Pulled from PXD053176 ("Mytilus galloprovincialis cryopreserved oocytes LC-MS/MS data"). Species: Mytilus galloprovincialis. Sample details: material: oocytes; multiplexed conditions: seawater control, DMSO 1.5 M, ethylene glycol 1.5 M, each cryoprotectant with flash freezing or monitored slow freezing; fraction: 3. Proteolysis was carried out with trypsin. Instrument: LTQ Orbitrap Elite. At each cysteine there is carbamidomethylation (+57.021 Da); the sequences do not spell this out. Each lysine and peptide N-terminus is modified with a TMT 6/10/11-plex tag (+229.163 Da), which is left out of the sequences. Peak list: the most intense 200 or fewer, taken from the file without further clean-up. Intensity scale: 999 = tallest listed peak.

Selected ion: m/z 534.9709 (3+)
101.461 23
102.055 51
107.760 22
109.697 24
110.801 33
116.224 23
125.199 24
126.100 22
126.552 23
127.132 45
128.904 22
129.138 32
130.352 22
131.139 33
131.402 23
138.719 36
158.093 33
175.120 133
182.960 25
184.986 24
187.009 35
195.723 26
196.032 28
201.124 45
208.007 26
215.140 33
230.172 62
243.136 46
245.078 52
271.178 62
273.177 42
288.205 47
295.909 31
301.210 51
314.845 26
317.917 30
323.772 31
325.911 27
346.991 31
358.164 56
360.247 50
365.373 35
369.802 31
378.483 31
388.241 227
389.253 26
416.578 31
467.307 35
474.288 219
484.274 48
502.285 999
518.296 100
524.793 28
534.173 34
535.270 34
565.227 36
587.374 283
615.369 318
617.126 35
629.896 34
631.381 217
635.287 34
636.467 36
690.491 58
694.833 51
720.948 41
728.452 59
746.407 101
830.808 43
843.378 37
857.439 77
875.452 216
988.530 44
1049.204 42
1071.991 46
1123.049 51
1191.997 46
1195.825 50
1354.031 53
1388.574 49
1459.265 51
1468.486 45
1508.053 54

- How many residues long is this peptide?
  A total of 12 residues.

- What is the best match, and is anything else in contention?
    ASNILEDLETLR: 90%

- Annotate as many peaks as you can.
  [(102.055, "imm(E)"), (127.132, "reporter"), (129.138, "reporter"), (131.139, "reporter"), (158.093, "y1-NH3"), (175.120, "y1"), (215.140, "internal TL"), (230.172, "intact tag"), (243.136, "internal LE"), (245.078, "internal ED"), (271.178, "y2-NH3"), (288.205, "y2"), (301.210, "b1"), (358.164, "internal LED"), (360.247, "a2"), (388.241, "b2"), (389.253, "y3"), (474.288, "a3"), (484.274, "b3-H2O"), (502.285, "b3"), (518.296, "y4"), (587.374, "a4"), (615.369, "b4"), (631.381, "y5"), (728.452, "b5"), (746.407, "y6"), (857.439, "y7-H2O"), (875.452, "y7"), (988.530, "y8")]

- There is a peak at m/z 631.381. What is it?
  The signal at m/z 631.381 is annotated y5: the last 5 residues (LETLR), charge 1+.

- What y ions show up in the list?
  y1, y2, y3, y4, y5, y6, y7 and y8.